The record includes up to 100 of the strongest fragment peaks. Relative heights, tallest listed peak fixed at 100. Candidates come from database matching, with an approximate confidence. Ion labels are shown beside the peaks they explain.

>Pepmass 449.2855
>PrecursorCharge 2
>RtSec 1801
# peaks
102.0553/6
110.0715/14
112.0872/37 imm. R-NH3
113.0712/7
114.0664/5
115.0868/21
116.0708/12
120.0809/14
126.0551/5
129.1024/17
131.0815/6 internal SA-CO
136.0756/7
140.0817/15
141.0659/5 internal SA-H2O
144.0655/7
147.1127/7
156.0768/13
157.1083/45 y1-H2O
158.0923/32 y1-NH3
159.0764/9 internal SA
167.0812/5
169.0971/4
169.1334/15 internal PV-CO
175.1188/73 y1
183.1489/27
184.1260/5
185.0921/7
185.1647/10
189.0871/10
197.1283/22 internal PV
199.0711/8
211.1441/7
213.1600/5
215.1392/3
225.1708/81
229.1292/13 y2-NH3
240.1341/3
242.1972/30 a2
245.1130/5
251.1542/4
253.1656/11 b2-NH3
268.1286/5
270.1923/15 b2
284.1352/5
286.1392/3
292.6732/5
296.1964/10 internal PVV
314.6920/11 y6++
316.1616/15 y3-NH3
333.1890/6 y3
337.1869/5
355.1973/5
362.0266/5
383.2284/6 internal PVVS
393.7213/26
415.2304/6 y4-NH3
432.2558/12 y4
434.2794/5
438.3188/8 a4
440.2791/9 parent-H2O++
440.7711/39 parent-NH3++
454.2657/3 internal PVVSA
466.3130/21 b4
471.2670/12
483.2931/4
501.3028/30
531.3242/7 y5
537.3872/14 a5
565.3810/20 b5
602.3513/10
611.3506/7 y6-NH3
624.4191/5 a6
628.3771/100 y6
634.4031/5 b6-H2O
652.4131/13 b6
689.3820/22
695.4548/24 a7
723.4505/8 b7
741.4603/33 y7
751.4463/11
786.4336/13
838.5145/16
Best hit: RIPVVSAR - 99%
Theoretical neutral mass: 896.5556 Da; Precursor mass error: +1.0 ppm; Backbone bonds with an ion: 7 of 7; Organism: Synechococcus elongatus; Precursor neutral mass: 896.556 Da
Looks chimeric with: IPSTPGSLK, charge 2, m/z 450.26; its peaks: y1 147.11, b2 211.14, y5 501.30, y6 602.35, y7 689.38, y8 786.43

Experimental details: This sample is of Synechococcus elongatus PCC 7942 = FACHB-805 origin. Sample details: strain: PCC 7942; material: isolated thylakoid membranes; genotype: wild type; medium: BG11; treatment: growth light (40 µmol photons m-2 s-1); time: 14 days. Proteolysis: trypsin. Data acquired on Q Exactive.